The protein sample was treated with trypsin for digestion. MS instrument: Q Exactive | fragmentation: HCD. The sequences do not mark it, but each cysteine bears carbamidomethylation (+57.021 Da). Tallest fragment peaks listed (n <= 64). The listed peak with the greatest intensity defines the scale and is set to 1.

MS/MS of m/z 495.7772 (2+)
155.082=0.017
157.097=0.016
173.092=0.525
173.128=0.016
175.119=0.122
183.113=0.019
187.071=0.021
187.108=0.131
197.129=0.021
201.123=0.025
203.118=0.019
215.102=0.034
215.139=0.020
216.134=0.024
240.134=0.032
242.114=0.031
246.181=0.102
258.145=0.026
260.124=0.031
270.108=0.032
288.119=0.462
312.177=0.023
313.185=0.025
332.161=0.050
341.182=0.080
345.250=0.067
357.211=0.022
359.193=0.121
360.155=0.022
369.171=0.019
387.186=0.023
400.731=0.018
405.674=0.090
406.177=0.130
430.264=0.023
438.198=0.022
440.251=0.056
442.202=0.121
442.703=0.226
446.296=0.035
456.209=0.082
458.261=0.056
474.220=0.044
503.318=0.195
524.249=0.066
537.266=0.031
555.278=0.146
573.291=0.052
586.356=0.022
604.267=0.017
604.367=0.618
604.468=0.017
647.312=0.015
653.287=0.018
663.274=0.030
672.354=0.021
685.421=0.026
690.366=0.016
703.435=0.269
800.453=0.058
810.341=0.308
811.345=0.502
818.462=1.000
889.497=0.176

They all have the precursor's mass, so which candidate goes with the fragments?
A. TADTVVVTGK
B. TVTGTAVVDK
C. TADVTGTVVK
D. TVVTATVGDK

TADVTGTVVK (C). b and y ions matched: 6 for A, 3 for B, 11 for C and 2 for D.

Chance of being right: 0.99
What each peak is:
mz,ion
155.08,b2-H2O
173.09,b2
173.13,VT-CO internal
183.11,VT-H2O internal
187.07,AD internal
187.11,DV-CO internal
201.12,VT internal
215.10,DV internal
240.13,VTG-H2O internal
246.18,y2
258.15,VTG internal
260.12,a3
270.11,b3-H2O
288.12,b3
345.25,y3
357.21,GTVV internal
359.19,a4
387.19,b4
400.73,y8-H2O++
446.30,y4
503.32,y5
586.36,y6-H2O
604.37,y6
685.42,y7-H2O
703.44,y7
800.45,y8-H2O
818.46,y8
889.50,y9